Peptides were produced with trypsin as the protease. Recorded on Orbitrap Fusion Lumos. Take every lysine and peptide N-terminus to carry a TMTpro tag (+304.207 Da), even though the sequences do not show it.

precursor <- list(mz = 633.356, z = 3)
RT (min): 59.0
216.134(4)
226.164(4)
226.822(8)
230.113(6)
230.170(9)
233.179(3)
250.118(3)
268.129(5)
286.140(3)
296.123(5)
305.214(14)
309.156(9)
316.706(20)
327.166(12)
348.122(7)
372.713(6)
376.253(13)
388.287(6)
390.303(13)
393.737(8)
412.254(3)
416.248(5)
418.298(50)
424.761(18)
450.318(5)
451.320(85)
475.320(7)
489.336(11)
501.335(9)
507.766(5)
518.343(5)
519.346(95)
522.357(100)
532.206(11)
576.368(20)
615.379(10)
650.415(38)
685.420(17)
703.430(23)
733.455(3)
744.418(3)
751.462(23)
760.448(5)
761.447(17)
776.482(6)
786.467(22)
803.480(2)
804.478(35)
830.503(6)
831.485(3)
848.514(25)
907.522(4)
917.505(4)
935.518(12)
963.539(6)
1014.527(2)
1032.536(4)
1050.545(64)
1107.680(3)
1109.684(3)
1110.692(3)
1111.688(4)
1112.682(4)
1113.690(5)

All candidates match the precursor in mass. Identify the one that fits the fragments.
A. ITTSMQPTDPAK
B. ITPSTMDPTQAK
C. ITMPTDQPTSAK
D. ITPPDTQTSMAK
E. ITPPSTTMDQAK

B

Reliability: 99%
Fragment annotation: {"y1 +K": 451.320, "y1++": 226.164, "y2 +A": 522.357, "y3 +Q": 650.415, "y4 +T": 751.462, "y5 +P": 848.514, "y5++": 424.761, "y6 +D": 963.539, "b1 +I": 418.298, "b2 +T": 519.346, "b4 +PS": 703.430, "b5 +T": 804.478, "b6 +M": 935.518, "b7 +D": 1050.545, "y4-H2O": 733.455, "y5-H2O": 830.503, "y5-NH3": 831.485, "y5-NH3++": 416.248, "b2-H2O": 501.335, "b4-H2O": 685.420, "b5-H2O": 786.467, "b6-H2O": 917.505, "b7-H2O": 1032.536, "a1": 390.303, "a5": 776.482, "a6": 907.522, "int(TQ)": 230.113, "int(TPS-H2O)": 268.129, "int(TPS)": 286.140, "int(PTQ-H2O)": 309.156, "int(PTQ)": 327.166, "int(TMD)": 348.122, "int(PSTMD)": 532.206, "intact tag": 305.214}